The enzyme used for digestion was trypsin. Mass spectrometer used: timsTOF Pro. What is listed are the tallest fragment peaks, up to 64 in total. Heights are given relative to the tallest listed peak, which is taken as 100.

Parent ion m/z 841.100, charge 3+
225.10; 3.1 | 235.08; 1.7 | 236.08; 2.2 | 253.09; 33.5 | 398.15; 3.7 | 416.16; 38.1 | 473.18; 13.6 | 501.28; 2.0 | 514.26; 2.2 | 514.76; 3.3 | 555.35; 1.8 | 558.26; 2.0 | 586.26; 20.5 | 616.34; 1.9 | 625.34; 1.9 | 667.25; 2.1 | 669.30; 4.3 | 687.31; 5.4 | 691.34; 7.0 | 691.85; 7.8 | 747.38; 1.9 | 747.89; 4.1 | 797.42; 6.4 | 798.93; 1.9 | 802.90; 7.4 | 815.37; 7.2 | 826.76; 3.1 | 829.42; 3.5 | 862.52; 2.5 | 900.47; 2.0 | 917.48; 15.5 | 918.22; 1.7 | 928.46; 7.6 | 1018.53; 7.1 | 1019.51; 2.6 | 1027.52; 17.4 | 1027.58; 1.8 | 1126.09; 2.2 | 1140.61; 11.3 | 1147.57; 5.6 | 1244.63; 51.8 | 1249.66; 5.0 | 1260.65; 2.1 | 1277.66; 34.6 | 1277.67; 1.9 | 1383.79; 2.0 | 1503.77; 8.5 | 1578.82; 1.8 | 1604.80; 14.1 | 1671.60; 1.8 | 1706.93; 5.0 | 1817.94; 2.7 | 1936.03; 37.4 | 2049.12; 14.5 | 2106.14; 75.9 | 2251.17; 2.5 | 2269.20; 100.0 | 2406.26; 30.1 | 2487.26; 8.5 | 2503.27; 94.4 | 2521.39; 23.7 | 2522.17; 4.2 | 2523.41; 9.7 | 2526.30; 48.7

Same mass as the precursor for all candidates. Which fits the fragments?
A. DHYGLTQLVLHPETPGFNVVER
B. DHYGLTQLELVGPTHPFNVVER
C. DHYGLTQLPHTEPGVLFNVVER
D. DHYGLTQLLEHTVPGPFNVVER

Choice A (DHYGLTQLVLHPETPGFNVVER). Compare the matched b and y ions: 28 for A, 15 for B, 15 for C and 18 for D.

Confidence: 0.99
Identified fragments:
y5+: 616.34
y8+ +PGF: 917.48
y9+ +T: 1018.53
y10+ +E: 1147.57
y11+ +P: 1244.63
y12++ +H: 691.34
y13++ +L: 747.89
y14++ +V: 797.42
y15+ +L: 1706.93
y17+ +TQ: 1936.03
y18+ +L: 2049.12
y19+ +G: 2106.14
y20+ +Y: 2269.20
y21+ +H: 2406.26
b2+ +DH: 253.09
b3+ +Y: 416.16
b4+ +G: 473.18
b5+ +L: 586.26
b6+ +T: 687.31
b7+ +Q: 815.37
b8+ +L: 928.46
b9+ +V: 1027.52
b9++: 514.26
b10+ +L: 1140.61
b11+ +H: 1277.66
b13+ +PE: 1503.77
b14+ +T: 1604.80
b14++: 802.90
y16-NH3+: 1817.94
y20-H2O+: 2251.17
y20-H2O++: 1126.09
b2-H2O+: 235.08
b3-H2O+: 398.15
b6-H2O+: 669.30
b11-NH3+: 1260.65
a2+: 225.10
a11+: 1249.66